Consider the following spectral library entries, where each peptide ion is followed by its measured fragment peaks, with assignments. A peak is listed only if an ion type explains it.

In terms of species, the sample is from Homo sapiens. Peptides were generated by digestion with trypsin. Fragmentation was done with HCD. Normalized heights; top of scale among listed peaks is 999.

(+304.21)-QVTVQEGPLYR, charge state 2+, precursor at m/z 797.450
136.076 102 imm(Y)
175.119 604 y1
305.214 205 cleaved tag
321.156 114 y2-17
405.280 139 a1
433.274 504 b1
531.290 118 y4-17
532.342 269 b2
548.317 106 y4
588.312 184 y5-17
605.339 999 y5
615.378 92 b3-18
633.389 257 b3
732.458 254 b4
734.381 131 y6
860.515 116 b5
862.441 151 y7
961.503 131 y8
989.560 129 b6
1046.580 225 b7
1062.555 283 y9
1161.627 376 y10
Confidence: very strong

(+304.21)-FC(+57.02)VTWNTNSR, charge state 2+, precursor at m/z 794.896
158.092 347 y1-17
159.091 613 imm(W)
175.119 998 y1
305.215 999 cleaved tag
359.167 332 y3-17
376.194 320 y3
424.289 457 a1
452.284 877 b1
477.242 355 y4
574.256 493 y5-17
591.282 413 y5
612.314 707 b2
711.382 557 b3
777.364 422 y6
812.430 928 b4
878.409 627 y7
977.477 393 y8
1137.506 912 y9
Confidence: very strong